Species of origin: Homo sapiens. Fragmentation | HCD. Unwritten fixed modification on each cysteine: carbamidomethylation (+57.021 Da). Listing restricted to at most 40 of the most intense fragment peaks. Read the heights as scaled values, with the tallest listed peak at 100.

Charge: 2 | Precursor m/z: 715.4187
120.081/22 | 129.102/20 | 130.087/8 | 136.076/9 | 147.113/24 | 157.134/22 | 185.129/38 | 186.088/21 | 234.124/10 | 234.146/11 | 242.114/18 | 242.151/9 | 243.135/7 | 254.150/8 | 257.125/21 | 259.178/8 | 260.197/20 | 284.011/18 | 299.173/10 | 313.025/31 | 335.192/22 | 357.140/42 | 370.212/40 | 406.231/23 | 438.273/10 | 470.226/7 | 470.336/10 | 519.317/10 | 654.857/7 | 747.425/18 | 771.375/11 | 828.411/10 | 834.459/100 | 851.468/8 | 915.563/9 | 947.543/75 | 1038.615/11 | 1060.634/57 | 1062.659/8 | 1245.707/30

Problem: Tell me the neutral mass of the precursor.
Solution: In daltons, 1428.823, from (m/z − 1.00728) × 2.

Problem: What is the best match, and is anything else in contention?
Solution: LAGQLLSDILATSK (secure)

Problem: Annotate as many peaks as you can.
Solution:
| m/z | ion |
|---|---|
| 129.102 | y1-H2O |
| 130.087 | y1-NH3 |
| 147.113 | y1 |
| 157.134 | a2 |
| 185.129 | b2 |
| 186.088 | internal GQ |
| 234.146 | y2 |
| 242.151 | b3 |
| 257.125 | internal AGQ |
| 299.173 | internal GQL |
| 335.192 | y3 |
| 370.212 | b4 |
| 406.231 | y4 |
| 519.317 | y5 |
| 747.425 | y7 |
| 834.459 | y8 |
| 947.543 | y9 |
| 1060.634 | y10 |
| 1245.707 | y12 |